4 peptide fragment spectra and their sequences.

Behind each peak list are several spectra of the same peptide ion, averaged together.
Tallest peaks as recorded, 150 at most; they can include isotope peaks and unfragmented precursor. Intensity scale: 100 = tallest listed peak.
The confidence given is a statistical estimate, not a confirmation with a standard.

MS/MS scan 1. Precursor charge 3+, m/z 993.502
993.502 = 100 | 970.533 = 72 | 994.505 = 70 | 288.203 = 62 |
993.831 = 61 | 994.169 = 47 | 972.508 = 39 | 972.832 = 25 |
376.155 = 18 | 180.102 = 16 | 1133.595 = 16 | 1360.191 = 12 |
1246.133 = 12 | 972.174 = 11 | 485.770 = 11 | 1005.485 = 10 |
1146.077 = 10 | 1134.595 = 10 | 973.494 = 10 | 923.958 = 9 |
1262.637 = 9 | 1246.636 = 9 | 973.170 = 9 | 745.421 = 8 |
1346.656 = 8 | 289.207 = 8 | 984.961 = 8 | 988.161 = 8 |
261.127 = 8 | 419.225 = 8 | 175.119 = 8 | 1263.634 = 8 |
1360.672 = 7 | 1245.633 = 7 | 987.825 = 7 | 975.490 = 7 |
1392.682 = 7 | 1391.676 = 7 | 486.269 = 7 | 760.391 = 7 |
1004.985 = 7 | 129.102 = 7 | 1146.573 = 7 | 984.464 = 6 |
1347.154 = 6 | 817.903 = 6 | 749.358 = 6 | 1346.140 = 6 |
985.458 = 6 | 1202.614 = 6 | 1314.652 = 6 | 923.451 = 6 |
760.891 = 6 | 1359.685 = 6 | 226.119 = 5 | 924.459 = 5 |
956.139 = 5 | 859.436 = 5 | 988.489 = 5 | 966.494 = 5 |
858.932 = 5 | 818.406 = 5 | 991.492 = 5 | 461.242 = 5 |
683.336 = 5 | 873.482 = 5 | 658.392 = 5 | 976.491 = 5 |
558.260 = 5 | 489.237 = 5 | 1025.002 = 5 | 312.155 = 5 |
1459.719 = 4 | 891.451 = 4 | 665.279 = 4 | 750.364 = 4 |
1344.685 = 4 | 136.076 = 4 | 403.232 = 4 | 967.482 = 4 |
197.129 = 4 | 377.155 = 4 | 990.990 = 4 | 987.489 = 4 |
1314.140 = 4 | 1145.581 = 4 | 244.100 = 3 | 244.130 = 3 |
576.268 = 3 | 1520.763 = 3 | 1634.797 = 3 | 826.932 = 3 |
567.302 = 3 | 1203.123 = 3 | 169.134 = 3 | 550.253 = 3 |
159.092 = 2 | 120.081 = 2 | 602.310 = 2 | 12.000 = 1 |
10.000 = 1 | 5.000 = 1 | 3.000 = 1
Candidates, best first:
  LM(+15.99)DLSINKNWIDKEEYPQSAAIDLR (0.99)
Fragment ions: 136.076 is Imm-Y, 159.092 is Imm-W, 175.119 is y1+, 197.129 is b2-CH4SO+, 226.119 is PQ internal, 244.130 is DK internal, 261.127 is b2+, 288.203 is y2+, 289.207 is y2+ 13C, 312.155 is b3-CH4SO+, 376.155 is b3+, 377.155 is b3+ 13C, 403.232 is y3+, 461.242 is a4+, 485.770 is y9++, 486.269 is y9++ 13C, 489.237 is b4+, 550.253 is KEEY internal, 558.260 is b5-H2O+, 567.302 is y10++, 576.268 is b5+, 658.392 is y6+, 745.421 is y7+, 760.391 is y13++, 760.891 is y13++ 13C, 817.903 is y14++, 818.406 is y14++ 13C, 858.932 is b14++, 859.436 is b14++ 13C, 873.482 is y8+, 923.451 is b15++, 923.958 is b15++ 13C, 924.459 is b15++ 13C2, 967.482 is y16++, 970.533 is y9+, 972.174 is prec-CH4SO+++, 987.489 is prec-H2O+++, 987.825 is prec-H2O+++ 13C, 988.161 is prec-H2O+++ 13C2, 988.489 is prec-H2O+++ 13C3, 993.502 is prec+++, 993.831 is prec+++ 13C, 994.169 is prec+++ 13C2, 994.505 is prec+++ 13C3, 1004.985 is b16++, 1005.485 is b16++ 13C, 1133.595 is y10+, 1134.595 is y10+ 13C, 1145.581 is y19++, 1245.633 is y21++, 1246.133 is y21++ 13C, 1246.636 is y21++ 13C2, 1262.637 is y11+, 1263.634 is y11+ 13C, 1344.685 is b11+, 1346.140 is b23++, 1346.656 is b23++ 13C, 1347.154 is b23++ 13C2, 1359.685 is y23++, 1360.191 is y23++ 13C, 1360.672 is y23++ 13C2, 1391.676 is y12+, 1392.682 is y12+ 13C, 1459.719 is b12+, 1634.797 is y14+

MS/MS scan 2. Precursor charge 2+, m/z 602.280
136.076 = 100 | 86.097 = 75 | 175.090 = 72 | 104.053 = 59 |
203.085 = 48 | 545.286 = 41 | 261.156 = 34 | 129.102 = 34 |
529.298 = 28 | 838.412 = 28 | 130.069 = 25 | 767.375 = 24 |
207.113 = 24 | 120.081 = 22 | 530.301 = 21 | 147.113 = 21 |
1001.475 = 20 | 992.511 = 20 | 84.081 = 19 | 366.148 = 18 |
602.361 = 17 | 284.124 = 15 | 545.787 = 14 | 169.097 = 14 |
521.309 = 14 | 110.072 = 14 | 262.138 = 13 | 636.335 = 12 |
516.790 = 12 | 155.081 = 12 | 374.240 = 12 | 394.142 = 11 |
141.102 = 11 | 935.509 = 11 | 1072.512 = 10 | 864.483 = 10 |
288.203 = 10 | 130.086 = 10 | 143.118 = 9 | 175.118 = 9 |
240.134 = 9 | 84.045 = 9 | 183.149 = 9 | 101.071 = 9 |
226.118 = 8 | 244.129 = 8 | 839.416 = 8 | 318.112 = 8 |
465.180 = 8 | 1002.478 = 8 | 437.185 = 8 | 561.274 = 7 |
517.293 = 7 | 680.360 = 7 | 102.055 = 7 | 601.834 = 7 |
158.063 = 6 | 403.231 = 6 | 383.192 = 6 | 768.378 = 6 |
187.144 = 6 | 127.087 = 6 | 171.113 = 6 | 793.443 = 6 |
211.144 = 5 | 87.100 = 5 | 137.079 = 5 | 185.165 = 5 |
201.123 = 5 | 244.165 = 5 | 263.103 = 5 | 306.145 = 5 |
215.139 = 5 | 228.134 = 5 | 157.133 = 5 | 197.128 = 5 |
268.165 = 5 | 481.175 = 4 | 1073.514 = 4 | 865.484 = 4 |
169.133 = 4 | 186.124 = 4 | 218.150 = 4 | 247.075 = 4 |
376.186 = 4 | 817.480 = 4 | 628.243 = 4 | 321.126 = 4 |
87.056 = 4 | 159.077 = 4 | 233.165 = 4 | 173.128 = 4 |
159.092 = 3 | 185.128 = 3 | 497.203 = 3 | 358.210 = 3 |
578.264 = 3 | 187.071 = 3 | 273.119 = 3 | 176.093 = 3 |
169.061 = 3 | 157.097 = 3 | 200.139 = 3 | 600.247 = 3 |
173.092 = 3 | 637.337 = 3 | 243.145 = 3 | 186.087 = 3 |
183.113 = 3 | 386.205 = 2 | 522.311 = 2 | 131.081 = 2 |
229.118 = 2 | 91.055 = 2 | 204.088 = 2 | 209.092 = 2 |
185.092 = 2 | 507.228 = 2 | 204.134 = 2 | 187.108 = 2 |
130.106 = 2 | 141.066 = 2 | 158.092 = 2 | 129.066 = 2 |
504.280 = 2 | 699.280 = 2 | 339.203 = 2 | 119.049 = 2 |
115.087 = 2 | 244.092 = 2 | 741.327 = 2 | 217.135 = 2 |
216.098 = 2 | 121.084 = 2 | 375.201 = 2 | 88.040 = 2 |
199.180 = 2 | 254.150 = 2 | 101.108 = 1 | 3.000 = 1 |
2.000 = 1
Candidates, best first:
  MAYAMDFINK (0.99)
Fragment ions: 84.081 is Imm-K-NH3, 86.097 is Imm-L/I, 87.056 is Imm-N, 87.100 is Imm-L/I 13C, 88.040 is Imm-D, 101.108 is Imm-K, 104.053 is Imm-M, 120.081 is Imm-F, 121.084 is Imm-F 13C, 129.102 is y1-H2O+, 130.086 is y1-NH3+, 130.106 is y1-H2O+ 13C, 136.076 is Imm-Y, 137.079 is Imm-Y 13C, 147.113 is y1+, 175.090 is a2+, 176.093 is a2+ 13C, 200.139 is IN-CO internal, 203.085 is b2+, 204.088 is b2+ 13C, 228.134 is IN internal, 243.145 is y2-H2O+, 244.129 is y2-NH3+, 247.075 is MD internal, 261.156 is y2+, 263.103 is DF internal, 306.145 is AYA internal, 318.112 is AMD internal, 366.148 is b3+, 374.240 is y3+, 375.201 is FIN internal, 376.186 is DFI internal, 394.142 is MDF internal, 437.185 is b4+, 465.180 is AMDF internal, 481.175 is YAMD internal, 504.280 is y4-NH3+, 507.228 is MDFI internal, 521.309 is y4+, 522.311 is y4+ 13C, 636.335 is y5+, 637.337 is y5+ 13C, 767.375 is y6+, 768.378 is y6+ 13C, 838.412 is y7+, 839.416 is y7+ 13C, 1001.475 is y8+, 1002.478 is y8+ 13C, 1072.512 is y9+, 1073.514 is y9+ 13C

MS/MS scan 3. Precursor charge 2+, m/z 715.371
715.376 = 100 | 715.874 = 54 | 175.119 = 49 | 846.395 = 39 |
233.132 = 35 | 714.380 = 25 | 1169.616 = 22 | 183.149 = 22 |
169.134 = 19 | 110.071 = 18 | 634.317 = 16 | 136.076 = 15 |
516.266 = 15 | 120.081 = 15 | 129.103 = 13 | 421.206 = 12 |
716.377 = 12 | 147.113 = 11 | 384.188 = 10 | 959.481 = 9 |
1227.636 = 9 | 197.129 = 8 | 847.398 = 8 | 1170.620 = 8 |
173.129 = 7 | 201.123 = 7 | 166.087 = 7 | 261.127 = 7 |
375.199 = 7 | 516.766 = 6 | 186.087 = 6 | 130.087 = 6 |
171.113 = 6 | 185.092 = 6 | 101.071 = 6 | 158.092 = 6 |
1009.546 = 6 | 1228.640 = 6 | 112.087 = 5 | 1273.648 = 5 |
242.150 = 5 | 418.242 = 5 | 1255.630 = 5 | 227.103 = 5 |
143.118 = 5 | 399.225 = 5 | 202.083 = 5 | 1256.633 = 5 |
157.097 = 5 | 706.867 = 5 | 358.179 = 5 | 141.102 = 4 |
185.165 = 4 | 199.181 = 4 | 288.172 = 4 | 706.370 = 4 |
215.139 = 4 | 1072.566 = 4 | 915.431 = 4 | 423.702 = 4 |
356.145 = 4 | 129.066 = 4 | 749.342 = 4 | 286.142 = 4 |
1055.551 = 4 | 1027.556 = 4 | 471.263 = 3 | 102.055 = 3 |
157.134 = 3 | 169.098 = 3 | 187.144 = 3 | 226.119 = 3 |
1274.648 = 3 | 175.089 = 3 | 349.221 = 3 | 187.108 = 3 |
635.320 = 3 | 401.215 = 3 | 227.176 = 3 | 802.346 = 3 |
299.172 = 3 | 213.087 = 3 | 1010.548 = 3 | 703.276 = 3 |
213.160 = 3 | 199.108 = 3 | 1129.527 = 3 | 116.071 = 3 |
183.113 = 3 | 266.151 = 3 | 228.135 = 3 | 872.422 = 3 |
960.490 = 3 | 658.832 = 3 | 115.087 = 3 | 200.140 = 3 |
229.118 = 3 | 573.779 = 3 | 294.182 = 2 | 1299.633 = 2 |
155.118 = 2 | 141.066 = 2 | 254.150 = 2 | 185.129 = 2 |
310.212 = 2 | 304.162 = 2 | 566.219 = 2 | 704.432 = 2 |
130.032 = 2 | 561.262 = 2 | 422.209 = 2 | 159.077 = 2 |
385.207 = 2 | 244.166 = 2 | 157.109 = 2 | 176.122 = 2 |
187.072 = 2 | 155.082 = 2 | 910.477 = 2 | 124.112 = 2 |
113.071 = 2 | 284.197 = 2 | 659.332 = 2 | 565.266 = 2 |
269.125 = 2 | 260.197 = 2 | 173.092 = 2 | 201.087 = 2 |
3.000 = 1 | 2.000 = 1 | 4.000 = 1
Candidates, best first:
  M(+15.99)LPLLPDSEGSVR (0.99)
Fragment ions: 102.055 is Imm-E, 112.087 is Imm-R-NH3, 157.109 is y1-H2O+, 158.092 is y1-NH3+, 175.119 is y1+, 176.122 is y1+ 13C, 197.129 is b2-CH4SO+, 233.132 is a2+, 261.127 is b2+, 294.182 is b3-CH4SO+, 358.179 is b3+, 401.215 is y4-NH3+, 418.242 is y4+, 423.702 is y8++, 471.263 is b4+, 634.317 is y6+, 635.320 is y6+ 13C, 706.370 is prec-H2O++, 706.867 is prec-H2O++ 13C, 715.376 is prec++, 715.874 is prec++ 13C, 716.377 is prec++ 13C2, 749.342 is y7+, 846.395 is y8+, 847.398 is y8+ 13C, 959.481 is y9+, 960.490 is y9+ 13C, 1072.566 is y10+, 1169.616 is y11+, 1170.620 is y11+ 13C, 1227.636 is a12+, 1228.640 is a12+ 13C, 1255.630 is b12+, 1256.633 is b12+ 13C

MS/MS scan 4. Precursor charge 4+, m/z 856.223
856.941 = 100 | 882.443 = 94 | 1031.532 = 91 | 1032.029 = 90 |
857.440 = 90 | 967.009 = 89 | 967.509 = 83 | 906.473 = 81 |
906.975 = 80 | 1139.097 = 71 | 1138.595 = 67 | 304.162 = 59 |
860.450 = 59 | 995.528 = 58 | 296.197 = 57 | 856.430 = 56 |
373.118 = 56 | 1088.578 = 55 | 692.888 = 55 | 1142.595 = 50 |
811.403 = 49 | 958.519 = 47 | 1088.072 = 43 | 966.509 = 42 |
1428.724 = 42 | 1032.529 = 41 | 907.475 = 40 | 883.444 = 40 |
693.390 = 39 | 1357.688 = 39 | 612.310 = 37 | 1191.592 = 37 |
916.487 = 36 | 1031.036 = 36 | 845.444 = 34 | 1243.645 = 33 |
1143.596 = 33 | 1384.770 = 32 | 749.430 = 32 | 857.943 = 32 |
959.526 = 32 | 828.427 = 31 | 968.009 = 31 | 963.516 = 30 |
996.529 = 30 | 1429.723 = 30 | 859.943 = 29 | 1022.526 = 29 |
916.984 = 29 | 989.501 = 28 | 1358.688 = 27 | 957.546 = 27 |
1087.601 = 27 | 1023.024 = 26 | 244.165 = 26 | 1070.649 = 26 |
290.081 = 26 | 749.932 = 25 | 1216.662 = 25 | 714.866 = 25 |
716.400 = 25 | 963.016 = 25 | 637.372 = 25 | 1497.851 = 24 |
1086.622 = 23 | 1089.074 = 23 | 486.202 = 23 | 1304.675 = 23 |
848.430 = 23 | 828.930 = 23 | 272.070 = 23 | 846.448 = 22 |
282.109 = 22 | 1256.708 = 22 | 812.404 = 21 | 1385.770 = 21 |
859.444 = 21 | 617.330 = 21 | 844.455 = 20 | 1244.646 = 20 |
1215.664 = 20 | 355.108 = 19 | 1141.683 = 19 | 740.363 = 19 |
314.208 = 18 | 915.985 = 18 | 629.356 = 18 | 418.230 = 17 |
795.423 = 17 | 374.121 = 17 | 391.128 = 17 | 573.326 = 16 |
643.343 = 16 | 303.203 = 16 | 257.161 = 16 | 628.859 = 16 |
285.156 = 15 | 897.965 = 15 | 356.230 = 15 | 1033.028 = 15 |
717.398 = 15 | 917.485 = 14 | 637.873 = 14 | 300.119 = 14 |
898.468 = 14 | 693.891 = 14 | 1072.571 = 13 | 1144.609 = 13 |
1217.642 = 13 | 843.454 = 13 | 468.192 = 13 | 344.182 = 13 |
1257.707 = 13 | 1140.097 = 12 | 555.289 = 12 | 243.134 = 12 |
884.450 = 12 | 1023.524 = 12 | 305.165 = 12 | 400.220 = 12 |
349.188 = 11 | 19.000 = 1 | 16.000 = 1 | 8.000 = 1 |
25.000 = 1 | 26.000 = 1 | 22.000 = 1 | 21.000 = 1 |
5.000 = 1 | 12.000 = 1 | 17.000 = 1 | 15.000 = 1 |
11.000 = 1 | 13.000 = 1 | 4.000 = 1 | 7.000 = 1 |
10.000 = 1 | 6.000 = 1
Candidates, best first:
  LTVLDSLSKIADQLIVGGGIANTFIAAQGHDVGK (0.99)
Fragment ions: 285.156 is GGGI internal, 296.197 is b3-H2O+, 303.203 is y3+, 314.208 is b3+, 400.220 is y4-H2O+, 418.230 is y4+, 555.289 is y5+, 612.310 is y6+, 628.859 is b12++, 629.356 is b6+, 692.888 is b13++, 693.390 is b13++ 13C, 693.891 is b13++ 13C2, 714.866 is y14++, 740.363 is y7+, 749.430 is b14++, 749.932 is b14++ 13C, 811.403 is y8+, 812.404 is y8+ 13C, 828.427 is y17++, 828.930 is y17++ 13C, 848.430 is y18-NH3++, 882.443 is y9+, 883.444 is y9+ 13C, 884.450 is y9+ 13C2, 897.965 is y19-NH3++, 898.468 is y19-NH3++ 13C, 906.473 is y19++, 906.975 is y19++ 13C, 907.475 is y19++ 13C2, 963.016 is y20++, 963.516 is y20++ 13C, 995.528 is y10+, 996.529 is y10+ 13C, 1070.649 is b10+, 1141.683 is b11+, 1142.595 is y11+, 1143.596 is y11+ 13C, 1144.609 is y11+ 13C2, 1243.645 is y12+, 1244.646 is y12+ 13C, 1256.708 is b12+, 1257.707 is b12+ 13C, 1357.688 is y13+, 1358.688 is y13+ 13C, 1384.770 is b13+, 1385.770 is b13+ 13C, 1428.724 is y14+, 1429.723 is y14+ 13C, 1497.851 is b14+

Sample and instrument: The sample analysed here came from Escherichia coli. Fragmentation was carried out by HCD.